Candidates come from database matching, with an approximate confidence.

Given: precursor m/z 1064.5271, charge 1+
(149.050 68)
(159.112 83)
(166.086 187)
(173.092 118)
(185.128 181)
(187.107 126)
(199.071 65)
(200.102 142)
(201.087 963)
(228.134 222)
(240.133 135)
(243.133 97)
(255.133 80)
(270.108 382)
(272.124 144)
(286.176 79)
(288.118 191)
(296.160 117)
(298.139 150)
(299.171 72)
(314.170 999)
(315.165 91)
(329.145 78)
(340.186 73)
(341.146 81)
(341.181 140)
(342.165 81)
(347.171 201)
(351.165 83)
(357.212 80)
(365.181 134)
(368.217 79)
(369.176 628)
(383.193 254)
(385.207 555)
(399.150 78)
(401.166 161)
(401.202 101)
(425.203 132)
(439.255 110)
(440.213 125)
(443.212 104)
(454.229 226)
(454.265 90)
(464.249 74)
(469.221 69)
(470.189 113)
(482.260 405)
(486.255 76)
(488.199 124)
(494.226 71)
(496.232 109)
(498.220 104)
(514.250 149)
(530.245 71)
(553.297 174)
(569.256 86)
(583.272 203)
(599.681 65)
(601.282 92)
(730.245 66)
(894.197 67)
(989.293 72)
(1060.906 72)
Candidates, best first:
#1 AEIAESVQAF	0.99
Chemical formula: C47H73N11O17
Monoisotopic mass: 1063.5186 Da
Mass error: +1.2 ppm
Share of listed intensity explained: 46%
Bond coverage: 7 of 9
Taxon: Homo sapiens
Annotated peaks:
(149.050 68) (none)
(159.112 83) (none)
(166.086 187) (y1)
(173.092 118) (a2)
(185.128 181) (none)
(187.107 126) (none)
(199.071 65) (none)
(200.102 142) (none)
(201.087 963) (b2)
(228.134 222) (none)
(240.133 135) (none)
(243.133 97) (none)
(255.133 80) (none)
(270.108 382) (internal-AES-18)
(272.124 144) (none)
(286.176 79) (a3)
(288.118 191) (internal-AES)
(296.160 117) (none)
(298.139 150) (none)
(299.171 72) (internal-VQA)
(314.170 999) (b3)
(315.165 91) (internal-SVQ)
(329.145 78) (none)
(340.186 73) (none)
(341.146 81) (none)
(341.181 140) (none)
(342.165 81) (none)
(347.171 201) (y3-18)
(351.165 83) (none)
(357.212 80) (a4)
(365.181 134) (y3)
(368.217 79) (none)
(369.176 628) (none)
(383.193 254) (none)
(385.207 555) (b4)
(399.150 78) (none)
(401.166 161) (none)
(401.202 101) (internal-IAES)
(425.203 132) (none)
(439.255 110) (none)
(440.213 125) (none)
(443.212 104) (internal-EIAE)
(454.229 226) (none)
(454.265 90) (none)
(464.249 74) (y4)
(469.221 69) (none)
(470.189 113) (none)
(482.260 405) (none)
(486.255 76) (a5)
(488.199 124) (none)
(494.226 71) (none)
(496.232 109) (none)
(498.220 104) (none)
(514.250 149) (b5)
(530.245 71) (none)
(553.297 174) (none)
(569.256 86) (none)
(583.272 203) (b6-18)
(599.681 65) (none)
(601.282 92) (b6)
(730.245 66) (none)
(894.197 67) (none)
(989.293 72) (none)
(1060.906 72) (none)

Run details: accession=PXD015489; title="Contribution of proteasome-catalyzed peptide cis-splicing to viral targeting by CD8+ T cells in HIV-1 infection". The sample was sourced from Homo sapiens. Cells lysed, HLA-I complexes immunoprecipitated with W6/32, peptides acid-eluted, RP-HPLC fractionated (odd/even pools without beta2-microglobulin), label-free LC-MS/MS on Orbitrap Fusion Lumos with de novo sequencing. Conditions of this sample: strain: C8166; material: T cell line cells; treatment: HIV-1 IIIB infection; extract: HLA class I-bound peptides (W6/32 immunoprecipitation). Measurement was carried out with no protease digestion. Instrument for these spectra: Orbitrap Fusion Lumos.